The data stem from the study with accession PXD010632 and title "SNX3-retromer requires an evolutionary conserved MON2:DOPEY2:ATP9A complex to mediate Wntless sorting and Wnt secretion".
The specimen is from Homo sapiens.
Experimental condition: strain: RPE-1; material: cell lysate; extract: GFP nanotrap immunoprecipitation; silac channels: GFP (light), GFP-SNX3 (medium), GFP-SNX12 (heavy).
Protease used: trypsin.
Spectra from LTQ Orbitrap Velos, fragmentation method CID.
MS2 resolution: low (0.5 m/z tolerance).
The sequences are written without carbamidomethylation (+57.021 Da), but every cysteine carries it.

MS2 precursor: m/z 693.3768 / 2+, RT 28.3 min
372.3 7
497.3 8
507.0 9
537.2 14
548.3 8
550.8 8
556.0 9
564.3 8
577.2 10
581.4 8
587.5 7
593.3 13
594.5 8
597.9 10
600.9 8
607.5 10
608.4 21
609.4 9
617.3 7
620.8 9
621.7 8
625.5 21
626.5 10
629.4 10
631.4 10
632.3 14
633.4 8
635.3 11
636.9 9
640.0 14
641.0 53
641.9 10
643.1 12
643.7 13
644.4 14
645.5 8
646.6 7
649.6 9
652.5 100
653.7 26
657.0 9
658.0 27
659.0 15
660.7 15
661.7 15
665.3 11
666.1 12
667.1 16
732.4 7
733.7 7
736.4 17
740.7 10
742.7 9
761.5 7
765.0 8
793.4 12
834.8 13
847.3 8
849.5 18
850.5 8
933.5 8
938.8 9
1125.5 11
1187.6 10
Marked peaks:
mz,ion
608.4,y5
736.4,y6
1125.5,y9
629.4,y10^2
372.3,b3-H2O
632.3,b5-H2O
761.5,b6-NH3
1187.6,b10-H2O
537.2,b4 or y4
849.5,y7 or b7
609.4,y5 M+1
First choice: QK(+4.03)EM(+15.99)LQAQLDR(+6.02)
Probability correct: 90%
Other contenders: none in contention
PTMs: a SILAC label on K2, oxidation on M4 and a heavy SILAC label on R11; Monoisotopic mass: 1384.7378 Da; Explained intensity: 16%; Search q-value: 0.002; Species: Homo sapiens; Neutral mass: 1384.739 Da; Order not fixed by the main ion series: E3-L5, A7-R11